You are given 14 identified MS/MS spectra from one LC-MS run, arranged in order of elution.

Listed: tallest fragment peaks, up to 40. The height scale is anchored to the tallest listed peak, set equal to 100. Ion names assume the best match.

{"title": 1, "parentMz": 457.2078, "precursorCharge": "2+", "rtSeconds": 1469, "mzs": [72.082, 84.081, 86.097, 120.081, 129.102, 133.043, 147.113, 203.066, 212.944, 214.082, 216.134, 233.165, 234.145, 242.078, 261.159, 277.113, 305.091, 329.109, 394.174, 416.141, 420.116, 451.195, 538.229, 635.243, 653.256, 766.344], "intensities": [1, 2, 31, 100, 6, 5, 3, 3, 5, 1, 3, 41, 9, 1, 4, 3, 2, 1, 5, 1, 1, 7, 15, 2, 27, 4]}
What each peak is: 147.113 is y1+; 234.145 is y2+; 394.174 is y3+; 451.195 is y4+; 538.229 is y5+; 653.256 is y6+; 766.344 is y7+; 261.159 is b2+; 129.102 is y1-H2O+; 216.134 is y2-H2O+; 635.243 is y6-H2O+; 233.165 is a2+; 203.066 is internal DS; 305.091 is internal SGC(cam); 420.116 is internal DSGC(cam); 84.081 is imm(K-NH3); 86.097 is imm(L/I); 120.081 is imm(F); 133.043 is imm(C(cam))
Candidate sequences:
1. FLDSGC(cam)SK | very high, 99%

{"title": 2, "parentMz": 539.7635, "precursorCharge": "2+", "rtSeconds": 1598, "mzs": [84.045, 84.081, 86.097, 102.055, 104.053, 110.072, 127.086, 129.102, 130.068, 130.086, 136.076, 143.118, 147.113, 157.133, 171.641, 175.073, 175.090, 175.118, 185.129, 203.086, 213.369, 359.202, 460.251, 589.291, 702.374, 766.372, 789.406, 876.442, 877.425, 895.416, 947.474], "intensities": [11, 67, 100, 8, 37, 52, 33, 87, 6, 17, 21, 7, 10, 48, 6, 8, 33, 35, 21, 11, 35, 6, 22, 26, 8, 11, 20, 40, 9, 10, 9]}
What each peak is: 175.118 is y1+; 359.202 is y3+; 460.251 is y4+; 589.291 is y5+; 702.374 is y6+; 789.406 is y7+; 876.442 is y8+; 947.474 is y9+; 203.086 is b2+; 175.090 is a2+; 84.045 is imm(E-H2O); 86.097 is imm(L/I); 102.055 is imm(E); 104.053 is imm(M)
Candidate sequences:
1. MASSLETSPR | very high, 99%

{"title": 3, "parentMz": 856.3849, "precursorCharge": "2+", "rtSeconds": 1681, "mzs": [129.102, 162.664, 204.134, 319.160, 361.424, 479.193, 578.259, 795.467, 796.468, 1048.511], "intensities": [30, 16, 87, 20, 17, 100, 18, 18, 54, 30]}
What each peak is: 204.134 is y2+; 319.160 is y3+; 479.193 is y4+; 578.259 is y5+; 1048.511 is y9+; 129.102 is y1-H2O+
Candidate sequences:
1. TSSEC(cam)VDKNLVC(cam)DGK | high, 90%

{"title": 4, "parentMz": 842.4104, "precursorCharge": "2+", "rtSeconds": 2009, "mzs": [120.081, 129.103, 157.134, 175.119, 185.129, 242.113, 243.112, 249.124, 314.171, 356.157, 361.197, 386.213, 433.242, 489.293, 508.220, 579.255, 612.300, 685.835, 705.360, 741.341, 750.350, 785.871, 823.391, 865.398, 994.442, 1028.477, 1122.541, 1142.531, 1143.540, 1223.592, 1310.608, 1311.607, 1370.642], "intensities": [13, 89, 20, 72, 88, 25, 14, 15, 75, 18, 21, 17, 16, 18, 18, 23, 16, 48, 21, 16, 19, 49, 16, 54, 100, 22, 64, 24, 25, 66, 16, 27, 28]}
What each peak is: 175.119 is y1+; 361.197 is y2+; 489.293 is y3+; 705.360 is y5+; 865.398 is y6+; 994.442 is y7+; 1122.541 is y8+; 1223.592 is y9+; 612.300 is y9++; 1370.642 is y10+; 685.835 is y10++; 750.350 is y11++; 785.871 is y12++; 185.129 is b2+; 314.171 is b3+; 741.341 is y11-H2O++; 157.134 is a2+; 249.124 is internal FT; 120.081 is imm(F)
Candidate sequences:
1. IAEFTKEC(cam)SEKWR | very high, 99%

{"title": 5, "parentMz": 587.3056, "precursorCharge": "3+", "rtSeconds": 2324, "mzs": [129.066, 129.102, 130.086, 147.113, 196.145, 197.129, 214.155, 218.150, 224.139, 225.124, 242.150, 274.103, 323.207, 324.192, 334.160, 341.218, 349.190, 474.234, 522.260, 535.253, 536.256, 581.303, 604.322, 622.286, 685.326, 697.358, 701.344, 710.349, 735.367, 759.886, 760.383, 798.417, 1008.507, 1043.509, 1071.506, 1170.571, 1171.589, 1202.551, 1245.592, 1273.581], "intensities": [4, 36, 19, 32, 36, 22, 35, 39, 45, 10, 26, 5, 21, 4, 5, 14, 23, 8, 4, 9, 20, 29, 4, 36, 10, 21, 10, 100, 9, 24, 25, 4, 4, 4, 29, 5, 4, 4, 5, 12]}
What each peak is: 147.113 is y1+; 218.150 is y2+; 349.190 is y3+; 535.253 is y5+; 622.286 is y6+; 735.367 is y7+; 710.349 is y13++; 759.886 is y14++; 242.150 is b2+; 341.218 is b3+; 129.102 is y1-H2O+; 130.086 is y1-NH3+; 701.344 is y13-H2O++; 224.139 is b2-H2O+; 225.124 is b2-NH3+; 323.207 is b3-H2O+; 324.192 is b3-NH3+; 1008.507 is b9-NH3+; 604.322 is b11-H2O++; 697.358 is b13-H2O++; 214.155 is a2+; 581.303 is precursor-H2O+++; 197.129 is internal VP; 274.103 is internal SGE; 685.326 is internal PQRDST; 760.383 is y14++ 13C
Candidate sequences:
1. QLVPQRDSTLSGEMAK | very high, 99%

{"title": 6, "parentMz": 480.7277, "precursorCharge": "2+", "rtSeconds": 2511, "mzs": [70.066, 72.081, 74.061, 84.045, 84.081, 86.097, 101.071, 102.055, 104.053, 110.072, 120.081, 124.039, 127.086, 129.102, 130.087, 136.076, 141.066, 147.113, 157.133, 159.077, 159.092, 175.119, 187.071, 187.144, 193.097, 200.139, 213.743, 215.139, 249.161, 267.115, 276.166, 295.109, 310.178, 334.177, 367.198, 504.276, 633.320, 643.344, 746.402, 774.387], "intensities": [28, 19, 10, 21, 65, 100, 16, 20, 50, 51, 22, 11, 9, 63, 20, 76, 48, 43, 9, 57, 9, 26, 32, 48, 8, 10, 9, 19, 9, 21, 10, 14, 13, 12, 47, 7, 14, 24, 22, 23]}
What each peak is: 147.113 is y1+; 310.178 is y2+; 367.198 is y3+; 643.344 is y5+; 774.387 is y6+; 187.071 is b2+; 129.102 is y1-H2O+; 130.087 is y1-NH3+; 159.077 is a2+; 267.115 is internal MY-CO; 295.109 is internal MY; 334.177 is internal YIG; 84.045 is imm(E-H2O); 84.081 is imm(K-NH3); 86.097 is imm(L/I); 102.055 is imm(E); 104.053 is imm(M); 136.076 is imm(Y)
Candidate sequences:
1. GEMYIGYK | very high, 99%

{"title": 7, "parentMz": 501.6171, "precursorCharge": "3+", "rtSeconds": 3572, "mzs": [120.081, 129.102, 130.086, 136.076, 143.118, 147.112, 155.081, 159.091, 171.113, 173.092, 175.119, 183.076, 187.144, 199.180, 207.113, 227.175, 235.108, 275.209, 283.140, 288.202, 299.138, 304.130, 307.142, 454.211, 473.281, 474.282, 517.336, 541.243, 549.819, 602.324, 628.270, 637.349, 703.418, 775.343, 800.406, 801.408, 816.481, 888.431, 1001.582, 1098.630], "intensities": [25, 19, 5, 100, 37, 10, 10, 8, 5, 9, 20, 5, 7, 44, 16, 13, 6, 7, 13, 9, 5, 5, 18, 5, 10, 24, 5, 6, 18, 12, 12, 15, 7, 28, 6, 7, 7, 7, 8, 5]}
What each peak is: 147.112 is y1+; 275.209 is y2+; 517.336 is y4+; 703.418 is y5+; 1001.582 is y8+; 1098.630 is y9+; 549.819 is y9++; 171.113 is b2+; 129.102 is y1-H2O+; 130.086 is y1-NH3+; 143.118 is a2+; 283.140 is internal PGQ; 136.076 is imm(Y); 159.091 is imm(W)
Candidate sequences:
1. GLYAPGQLWLEKK | very high, 99%

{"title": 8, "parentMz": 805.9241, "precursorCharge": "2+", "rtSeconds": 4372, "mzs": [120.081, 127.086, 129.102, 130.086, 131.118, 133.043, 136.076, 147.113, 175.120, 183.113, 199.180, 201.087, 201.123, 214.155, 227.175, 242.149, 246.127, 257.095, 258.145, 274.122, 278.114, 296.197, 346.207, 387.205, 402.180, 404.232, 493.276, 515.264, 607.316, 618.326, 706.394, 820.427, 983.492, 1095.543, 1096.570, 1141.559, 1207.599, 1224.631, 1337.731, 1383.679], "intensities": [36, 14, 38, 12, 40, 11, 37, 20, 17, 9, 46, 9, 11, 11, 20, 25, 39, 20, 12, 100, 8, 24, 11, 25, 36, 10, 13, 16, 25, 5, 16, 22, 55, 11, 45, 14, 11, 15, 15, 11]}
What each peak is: 147.113 is y1+; 346.207 is y3+; 493.276 is y4+; 607.316 is y5+; 706.394 is y6+; 820.427 is y7+; 983.492 is y8+; 1096.570 is y9+; 1224.631 is y10+; 1337.731 is y11+; 274.122 is b2+; 387.205 is b3+; 515.264 is b4+; 129.102 is y1-H2O+; 130.086 is y1-NH3+; 258.145 is y2-NH3+; 1207.599 is y10-NH3+; 246.127 is a2+; 214.155 is internal LQ-CO; 242.149 is internal LQ; 278.114 is internal YN; 402.180 is internal C(cam)LQ; 120.081 is imm(F); 133.043 is imm(C(cam)); 136.076 is imm(Y)
Candidate sequences:
1. IC(cam)LQIYNVNFAQK | very high, 99%

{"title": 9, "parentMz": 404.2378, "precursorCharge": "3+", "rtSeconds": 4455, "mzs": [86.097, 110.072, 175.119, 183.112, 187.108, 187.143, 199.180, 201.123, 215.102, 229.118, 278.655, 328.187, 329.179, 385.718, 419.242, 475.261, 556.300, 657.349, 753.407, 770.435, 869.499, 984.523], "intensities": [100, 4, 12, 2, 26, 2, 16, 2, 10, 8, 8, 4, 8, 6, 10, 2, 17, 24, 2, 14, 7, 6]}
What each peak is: 175.119 is y1+; 419.242 is y3+; 556.300 is y4+; 278.655 is y4++; 657.349 is y5+; 329.179 is y5++; 770.435 is y6+; 385.718 is y6++; 869.499 is y7+; 984.523 is y8+; 753.407 is y6-NH3+; 199.180 is a2+; 187.108 is internal DV-CO; 201.123 is internal LD-CO; 215.102 is internal DV; 229.118 is internal LD; 328.187 is internal LDV; 86.097 is imm(L/I); 110.072 is imm(H)
Candidate sequences:
1. ILDVLTHMLR | very high, 99%

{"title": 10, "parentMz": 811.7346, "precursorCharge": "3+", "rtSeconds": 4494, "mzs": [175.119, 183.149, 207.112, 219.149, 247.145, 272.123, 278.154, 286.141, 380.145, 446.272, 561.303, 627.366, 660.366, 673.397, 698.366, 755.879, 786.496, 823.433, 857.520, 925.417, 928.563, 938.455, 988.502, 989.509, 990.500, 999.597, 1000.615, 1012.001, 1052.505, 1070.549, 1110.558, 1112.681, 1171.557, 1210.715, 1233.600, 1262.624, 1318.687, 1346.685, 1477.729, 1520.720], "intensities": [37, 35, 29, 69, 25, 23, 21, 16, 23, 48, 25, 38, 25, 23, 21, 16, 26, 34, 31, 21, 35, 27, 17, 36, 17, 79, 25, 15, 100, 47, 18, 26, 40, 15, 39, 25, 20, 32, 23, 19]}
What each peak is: 175.119 is y1+; 446.272 is y4+; 561.303 is y5+; 660.366 is y6+; 823.433 is y7+; 938.455 is y8+; 1052.505 is y9+; 1262.624 is y11+; 1520.720 is y14+; 247.145 is b2+; 1171.557 is b11+; 1477.729 is b14-H2O+; 219.149 is a2+; 272.123 is internal VDG; 286.141 is internal DGL
Candidate sequences:
1. FVDGLMIHSGNPINDYVDTAVR | high, 90%
Apparently also in the isolation window: YSEMIAAALGALKER/2 at m/z 811.93, with 380.145 is b3+; 673.397 is y6+; 857.520 is y8+; 928.563 is y9+; 999.597 is y10+; 1112.681 is y11+

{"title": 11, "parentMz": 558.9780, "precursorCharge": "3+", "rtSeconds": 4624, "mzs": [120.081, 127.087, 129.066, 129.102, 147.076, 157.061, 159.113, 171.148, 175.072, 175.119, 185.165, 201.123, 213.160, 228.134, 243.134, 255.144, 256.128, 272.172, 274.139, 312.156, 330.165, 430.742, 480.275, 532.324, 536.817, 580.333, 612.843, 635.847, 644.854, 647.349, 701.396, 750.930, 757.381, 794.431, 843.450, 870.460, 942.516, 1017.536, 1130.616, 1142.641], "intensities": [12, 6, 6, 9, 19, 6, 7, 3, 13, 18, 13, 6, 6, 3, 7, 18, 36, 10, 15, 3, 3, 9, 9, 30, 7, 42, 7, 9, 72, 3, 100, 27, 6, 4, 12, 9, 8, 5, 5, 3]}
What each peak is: 175.119 is y1+; 272.172 is y2+; 532.324 is y4+; 647.349 is y5+; 430.742 is y7++; 480.275 is y8++; 536.817 is y9++; 580.333 is y10++; 644.854 is y11++; 701.396 is y12++; 750.930 is y13++; 175.072 is b2+; 274.139 is b3+; 255.144 is y2-NH3+; 843.450 is y7-NH3+; 942.516 is y8-NH3+; 1142.641 is y10-NH3+; 635.847 is y11-H2O++; 157.061 is b2-H2O+; 256.128 is b3-H2O+; 147.076 is a2+; 185.165 is internal VL-CO; 201.123 is internal SL; 213.160 is internal VL; 243.134 is internal LE; 312.156 is internal LES-H2O; 330.165 is internal LES; 120.081 is imm(F)
Candidate sequences:
1. SSVLESLVGRDFLPR | very high, 99%

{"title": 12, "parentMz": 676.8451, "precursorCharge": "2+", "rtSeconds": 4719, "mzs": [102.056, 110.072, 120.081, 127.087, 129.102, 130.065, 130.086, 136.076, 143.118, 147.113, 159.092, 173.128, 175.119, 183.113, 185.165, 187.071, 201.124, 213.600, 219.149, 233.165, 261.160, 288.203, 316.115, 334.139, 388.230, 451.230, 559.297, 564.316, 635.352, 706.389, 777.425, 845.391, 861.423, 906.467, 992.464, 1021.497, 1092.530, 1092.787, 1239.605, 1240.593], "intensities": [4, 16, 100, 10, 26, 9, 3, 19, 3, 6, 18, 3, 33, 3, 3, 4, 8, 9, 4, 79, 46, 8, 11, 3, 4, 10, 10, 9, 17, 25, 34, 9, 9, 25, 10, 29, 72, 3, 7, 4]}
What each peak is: 175.119 is y1+; 451.230 is y3+; 564.316 is y4+; 635.352 is y5+; 706.389 is y6+; 777.425 is y7+; 906.467 is y8+; 1021.497 is y9+; 1092.530 is y10+; 1239.605 is y11+; 261.160 is b2+; 233.165 is a2+; 187.071 is internal AD; 316.115 is internal ADE; 334.139 is internal FAD; 102.056 is imm(E); 120.081 is imm(F)
Candidate sequences:
1. LFADEAAALFER | very high, 99%

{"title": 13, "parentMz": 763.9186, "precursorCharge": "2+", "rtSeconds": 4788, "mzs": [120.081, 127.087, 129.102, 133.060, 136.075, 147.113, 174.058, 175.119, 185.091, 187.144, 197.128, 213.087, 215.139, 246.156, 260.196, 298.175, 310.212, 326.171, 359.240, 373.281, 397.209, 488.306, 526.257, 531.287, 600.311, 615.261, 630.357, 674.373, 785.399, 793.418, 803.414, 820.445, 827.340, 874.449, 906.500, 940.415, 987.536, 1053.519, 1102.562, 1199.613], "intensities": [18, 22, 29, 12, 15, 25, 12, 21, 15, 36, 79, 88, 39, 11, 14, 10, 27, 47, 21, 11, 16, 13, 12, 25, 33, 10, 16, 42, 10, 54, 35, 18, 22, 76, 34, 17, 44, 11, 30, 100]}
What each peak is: 147.113 is y1+; 260.196 is y2+; 373.281 is y3+; 488.306 is y4+; 674.373 is y6+; 803.414 is y7+; 874.449 is y8+; 987.536 is y9+; 1102.562 is y10+; 1199.613 is y11+; 600.311 is y11++; 215.139 is b2+; 129.102 is y1-H2O+; 785.399 is y7-H2O+; 197.128 is b2-H2O+; 310.212 is b3-H2O+; 187.144 is a2+; 185.091 is internal PD-CO; 213.087 is internal PD; 326.171 is internal LPD; 397.209 is internal PDIA
Candidate sequences:
1. LTLPDIAEGEDLLK | very high, 99%

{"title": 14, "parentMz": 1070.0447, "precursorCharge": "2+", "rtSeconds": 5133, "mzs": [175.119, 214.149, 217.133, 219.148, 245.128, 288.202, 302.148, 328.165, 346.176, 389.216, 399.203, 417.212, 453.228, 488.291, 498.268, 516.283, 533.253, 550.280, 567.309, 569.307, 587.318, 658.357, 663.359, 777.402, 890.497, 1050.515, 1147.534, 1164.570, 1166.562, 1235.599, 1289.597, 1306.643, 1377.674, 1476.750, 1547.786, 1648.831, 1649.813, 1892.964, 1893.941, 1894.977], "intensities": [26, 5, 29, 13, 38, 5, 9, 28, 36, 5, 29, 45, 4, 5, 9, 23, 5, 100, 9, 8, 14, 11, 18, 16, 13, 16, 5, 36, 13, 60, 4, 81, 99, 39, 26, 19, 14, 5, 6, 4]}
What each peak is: 175.119 is y1+; 453.228 is y3+; 550.280 is y4+; 777.402 is y6+; 890.497 is y7+; 1050.515 is y8+; 1164.570 is y9+; 1235.599 is y10+; 1306.643 is y11+; 1377.674 is y12+; 1547.786 is y14+; 1648.831 is y15+; 1892.964 is y17+; 663.359 is b6+; 1476.750 is b14+; 533.253 is y4-NH3+; 1147.534 is y9-NH3+; 1289.597 is y11-NH3+; 219.148 is a2+; 217.133 is internal PF-CO; 245.128 is internal PF; 328.165 is internal PFT-H2O; 346.176 is internal PFT; 417.212 is internal PFTA; 516.283 is internal PFTAV; 587.318 is internal PFTAVA
Candidate sequences:
1. FVPFTAVAAANC(cam)INIPFMR | very high, 99%

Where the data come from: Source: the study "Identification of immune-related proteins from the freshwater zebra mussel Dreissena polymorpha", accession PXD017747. The sample comes from Dreissena polymorpha. Proteolysis: trypsin. The data come from Q Exactive HF.